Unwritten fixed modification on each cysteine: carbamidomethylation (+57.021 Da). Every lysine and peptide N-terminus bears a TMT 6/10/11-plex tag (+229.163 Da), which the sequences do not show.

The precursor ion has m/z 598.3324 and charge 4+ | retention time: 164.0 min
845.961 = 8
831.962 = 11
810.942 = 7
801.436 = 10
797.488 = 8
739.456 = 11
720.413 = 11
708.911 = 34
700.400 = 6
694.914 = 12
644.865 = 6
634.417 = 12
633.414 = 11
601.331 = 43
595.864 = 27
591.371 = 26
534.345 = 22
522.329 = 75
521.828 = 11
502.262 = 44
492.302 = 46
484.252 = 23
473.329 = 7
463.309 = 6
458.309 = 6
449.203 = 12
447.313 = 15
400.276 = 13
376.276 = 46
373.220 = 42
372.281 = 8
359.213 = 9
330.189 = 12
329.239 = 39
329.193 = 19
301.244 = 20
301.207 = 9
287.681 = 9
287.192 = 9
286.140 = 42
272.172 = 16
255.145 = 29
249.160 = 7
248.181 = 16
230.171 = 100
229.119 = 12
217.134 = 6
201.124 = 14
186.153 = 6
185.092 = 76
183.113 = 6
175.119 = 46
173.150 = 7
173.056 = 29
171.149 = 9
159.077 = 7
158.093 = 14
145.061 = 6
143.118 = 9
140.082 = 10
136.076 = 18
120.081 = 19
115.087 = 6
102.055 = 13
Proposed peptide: VYVENGQLRPFSAVVETPR
Certainty: 99%
Lower-ranked matches: nothing close
Modified residues: only the fixed ones
Formula: C105[13C]4H173N28[15N]O31
Calculated mass: 2389.2957 Da
Mass error: +2.0 ppm
Bonds covered: 11 of 18
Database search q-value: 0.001
Stretches of unproven order: N5-R9, P10-A13
Peak annotations: 175.119 (y1), 272.172 (y2), 373.220 (y3), 502.262 (y4), 601.331 (y5), 700.400 (y6), 329.239 (b1), 492.302 (b2), 591.371 (b3), 720.413 (b4), 644.865 (b9++), 845.961 (b13++), 158.093 (y1-NH3), 255.145 (y2-NH3), 484.252 (y4-H2O), 801.436 (b12-H2O++), 301.244 (a1), 102.055 (immonium E), 120.081 (immonium F), 136.076 (immonium Y), 230.171 (cleaved tag)

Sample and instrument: The sample comes from Emiliania huxleyi. Protein cleavage by trypsin. Fragmentation by HCD; spectra measured on Q Exactive HF.